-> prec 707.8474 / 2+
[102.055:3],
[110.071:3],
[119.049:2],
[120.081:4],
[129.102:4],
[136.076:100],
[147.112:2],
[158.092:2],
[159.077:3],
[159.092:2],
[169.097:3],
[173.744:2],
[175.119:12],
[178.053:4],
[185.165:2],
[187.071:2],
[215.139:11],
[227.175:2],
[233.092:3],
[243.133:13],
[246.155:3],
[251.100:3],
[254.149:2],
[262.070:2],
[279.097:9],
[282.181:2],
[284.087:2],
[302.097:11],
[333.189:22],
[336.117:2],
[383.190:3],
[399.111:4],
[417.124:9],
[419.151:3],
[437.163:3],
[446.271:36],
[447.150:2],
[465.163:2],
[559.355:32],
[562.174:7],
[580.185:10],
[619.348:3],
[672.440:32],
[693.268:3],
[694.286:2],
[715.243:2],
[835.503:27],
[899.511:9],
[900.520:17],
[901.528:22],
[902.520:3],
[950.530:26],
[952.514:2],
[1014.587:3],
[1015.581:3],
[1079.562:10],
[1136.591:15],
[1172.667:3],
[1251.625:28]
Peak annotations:
175.119  y1
246.155  y2
333.189  y3
446.271  y4
559.355  y5
672.440  y6
835.503  y7
950.530  y8
1079.562  y9
1136.591  y10
1251.625  y11
279.097  b2
336.117  b3
465.163  b4
580.185  b5
158.092  y1-NH3
262.070  b2-NH3
447.150  b4-H2O
562.174  b5-H2O
251.100  a2
437.163  a4
159.077  internal SA
187.071  internal GE
227.175  internal LI
284.087  internal N[+0.9840]GE-H2O
302.097  internal N[+0.9840]GE
417.124  internal N[+0.9840]GED
102.055  immonium E
136.076  immonium Y
Rank 1: YN[+0.9840]GEDYLILSAR
Probability correct: 99%
Alternatives: -
PTMs: deamidation on N2; Mass error: +1.9 ppm; Intensity explained: 75%; Cleavages seen: 11 of 11; Protein: Co-chaperonin GroES (groES, A0A9R0U660); Species: Amycolatopsis mediterranei; Order not shown by the fragments: none

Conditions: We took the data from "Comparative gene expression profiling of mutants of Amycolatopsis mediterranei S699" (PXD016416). Organism: Amycolatopsis mediterranei S699. Sample details: material: cells. Enzymatic digestion was performed using trypsin. Mass spectrometer used: Q Exactive.